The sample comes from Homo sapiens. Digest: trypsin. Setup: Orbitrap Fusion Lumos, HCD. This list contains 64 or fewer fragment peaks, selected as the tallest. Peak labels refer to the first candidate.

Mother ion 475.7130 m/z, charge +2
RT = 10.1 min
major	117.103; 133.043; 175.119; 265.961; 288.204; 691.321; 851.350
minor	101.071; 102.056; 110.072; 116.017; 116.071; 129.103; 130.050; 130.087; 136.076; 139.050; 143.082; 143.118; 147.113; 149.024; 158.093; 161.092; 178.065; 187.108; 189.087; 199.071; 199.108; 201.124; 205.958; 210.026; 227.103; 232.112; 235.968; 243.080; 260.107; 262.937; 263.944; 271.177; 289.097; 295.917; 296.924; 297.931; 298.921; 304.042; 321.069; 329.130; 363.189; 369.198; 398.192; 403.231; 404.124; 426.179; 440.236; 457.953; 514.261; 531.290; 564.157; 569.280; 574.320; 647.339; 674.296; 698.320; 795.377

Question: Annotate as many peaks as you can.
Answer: y2 (288.204), y5 (691.321), y1 (175.119), y6 (851.350), imm. C(cam) (133.043), b2 (260.107), y4 (531.290), a2 (232.112), y3 (403.231), internal C(+57.02)QD (404.124), internal C(+57.02)C(+57.02)QD (564.157), y6++ (426.179), internal C(+57.02)C(+57.02) (321.069), y4-NH3 (514.261), y1-NH3 (158.093), y2-NH3 (271.177), internal C(+57.02)Q (289.097), y5-NH3 (674.296), imm. Q (101.071)

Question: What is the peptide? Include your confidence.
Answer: VC(+57.02)C(+57.02)QDIR 0.99

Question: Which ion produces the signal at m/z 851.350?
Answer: Ion: y6. m/z: 851.350. Corresponds to the last 6 residues (CCQDIR), charge 1+.

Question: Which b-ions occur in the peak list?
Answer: b2.

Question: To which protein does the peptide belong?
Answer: pre-rRNA 2'-O-ribose RNA methyltransferase FTSJ3 (FTSJ3, Q8IY81), residues 292 to 298.